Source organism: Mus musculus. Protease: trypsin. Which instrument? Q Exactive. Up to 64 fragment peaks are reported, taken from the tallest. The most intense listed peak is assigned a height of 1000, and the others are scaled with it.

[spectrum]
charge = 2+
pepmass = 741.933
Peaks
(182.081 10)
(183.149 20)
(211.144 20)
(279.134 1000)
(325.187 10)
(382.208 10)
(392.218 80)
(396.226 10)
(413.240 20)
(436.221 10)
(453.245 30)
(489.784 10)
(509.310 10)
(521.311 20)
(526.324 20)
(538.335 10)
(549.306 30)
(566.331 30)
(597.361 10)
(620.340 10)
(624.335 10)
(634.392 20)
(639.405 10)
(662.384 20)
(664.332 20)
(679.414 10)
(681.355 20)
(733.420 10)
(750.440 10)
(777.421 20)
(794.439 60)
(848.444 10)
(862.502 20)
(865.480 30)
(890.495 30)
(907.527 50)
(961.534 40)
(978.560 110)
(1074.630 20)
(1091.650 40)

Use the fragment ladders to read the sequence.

The precursor at m/z 741.933, charge 2+, has a neutral mass of 1481.851 Da.

y series, C-terminal end first, starting from the mass of water plus a proton (19.018):
y1 182.081: +163.063 = Y
y2 279.134: +97.053 = P
y3 392.218: +113.084 = L/I
From the final y ion to the whole peptide (MH+): 1090.64 = an open gap

Series: b; read from: N-terminus; start: a proton (1.007):
b ion 382.208: +381.201 = an open gap
b ion 453.245: +71.037 = A
b ion 566.331: +113.086 = L/I
b ion 681.355: +115.024 = D
b ion 794.439: +113.084 = L/I
b ion 907.527: +113.088 = L/I
b ion 978.560: +71.033 = A
b ion 1091.650: +113.090 = L/I
From the last b ion up to MH+ less water: 373.20 = an open gap

Result: {381.201}ALDLLALLPY, incomplete where a mass is shown. L = Leu or Ile.

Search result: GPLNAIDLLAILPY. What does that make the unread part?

381.201 = GPLN (calculated 381.201)
Calculated mass 1481.849 Da; observed 1481.851 Da.

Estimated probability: 99%
Assigned peaks:
182.081 y1
183.149 internal-PL-CO
211.144 internal-PL
279.134 y2
325.187 internal-PLN
382.208 b4
392.218 y3
396.226 internal-PLNA
413.240 internal-AIDL
436.221 b5-NH3
453.245 b5
509.310 internal-PLNAI
538.335 a6
549.306 b6-NH3
566.331 b6
624.335 internal-PLNAID
664.332 b7-NH3
681.355 b7
733.420 p-NH3++
777.421 b8-NH3
794.439 b8
890.495 b9-NH3
907.527 b9
961.534 b10-NH3
978.560 b10
1091.650 b11